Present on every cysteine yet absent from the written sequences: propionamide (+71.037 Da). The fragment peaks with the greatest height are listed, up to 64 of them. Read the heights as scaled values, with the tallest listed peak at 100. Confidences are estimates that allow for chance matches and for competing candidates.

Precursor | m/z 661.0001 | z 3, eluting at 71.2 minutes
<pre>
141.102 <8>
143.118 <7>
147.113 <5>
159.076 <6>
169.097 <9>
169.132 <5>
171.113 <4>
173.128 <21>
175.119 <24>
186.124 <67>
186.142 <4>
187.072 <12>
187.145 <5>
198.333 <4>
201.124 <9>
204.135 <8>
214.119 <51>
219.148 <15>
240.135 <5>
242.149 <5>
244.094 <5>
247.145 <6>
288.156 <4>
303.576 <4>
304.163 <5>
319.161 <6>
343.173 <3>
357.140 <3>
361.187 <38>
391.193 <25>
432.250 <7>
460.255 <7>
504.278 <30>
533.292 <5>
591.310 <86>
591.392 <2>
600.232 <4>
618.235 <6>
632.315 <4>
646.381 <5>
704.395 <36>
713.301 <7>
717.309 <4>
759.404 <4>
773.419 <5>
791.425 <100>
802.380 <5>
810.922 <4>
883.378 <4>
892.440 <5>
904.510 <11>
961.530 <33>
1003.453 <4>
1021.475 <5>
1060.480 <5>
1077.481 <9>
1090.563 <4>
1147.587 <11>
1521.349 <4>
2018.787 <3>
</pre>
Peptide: NVFVN(deam)GTTGEGLSLSISER (very likely, 95%)
Mods: deamidation on N5 | Formula: C84H137N23O32 | Monoisotopic mass: 1979.9800 Da | Error: -0.8 ppm | Explained intensity: 80% | Backbone bonds with an ion: 14 of 18 | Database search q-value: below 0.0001 | Protein match: N-acetylneuraminate lyase (NPL, Q29RY9) | Protein positions: 45-63 | Stretches of unproven order: N1-V2, N5-T8
Fragment assignments:
<pre>
141.102 <8> <?>
143.118 <7> <int GL-CO>
147.113 <5> <?>
159.076 <6> <int GT>
169.097 <9> <?>
169.132 <5> <?>
171.113 <4> <int GL>
173.128 <21> <int LS-CO>
175.119 <24> <y1>
186.124 <67> <a2>
186.142 <4> <?>
187.072 <12> <int GE>
187.145 <5> <?>
198.333 <4> <?>
201.124 <9> <int LS>
204.135 <8> <?>
214.119 <51> <b2>
219.148 <15> <int VF-CO>
240.135 <5> <?>
242.149 <5> <?>
244.094 <5> <int GEG>
247.145 <6> <int VF>
288.156 <4> <int SLS>
303.576 <4> <?>
304.163 <5> <y2>
319.161 <6> <?>
343.173 <3> <b3-H2O>
357.140 <3> <?>
361.187 <38> <b3>
391.193 <25> <y3>
432.250 <7> <?>
460.255 <7> <b4>
504.278 <30> <y4>
533.292 <5> <?>
591.310 <86> <y5>
591.392 <2> <?>
600.232 <4> <?>
618.235 <6> <?>
632.315 <4> <?>
646.381 <5> <?>
704.395 <36> <y6>
713.301 <7> <?>
717.309 <4> <?>
759.404 <4> <?>
773.419 <5> <y7-H2O>
791.425 <100> <y7>
802.380 <5> <?>
810.922 <4> <?>
883.378 <4> <?>
892.440 <5> <?>
904.510 <11> <y8>
961.530 <33> <y9>
1003.453 <4> <?>
1021.475 <5> <?>
1060.480 <5> <?>
1077.481 <9> <b11>
1090.563 <4> <y10>
1147.587 <11> <y11>
1521.349 <4> <?>
2018.787 <3> <?>
</pre>

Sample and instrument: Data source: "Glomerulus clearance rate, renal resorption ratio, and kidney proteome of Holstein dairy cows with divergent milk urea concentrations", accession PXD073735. The sample analysed here came from Bos taurus. Experimental condition: strain: German Holstein; material: kidney cortex and medulla; medium: total mixed ration, 15% crude protein. The digest was prepared with trypsin. Recorded on Q Exactive HF.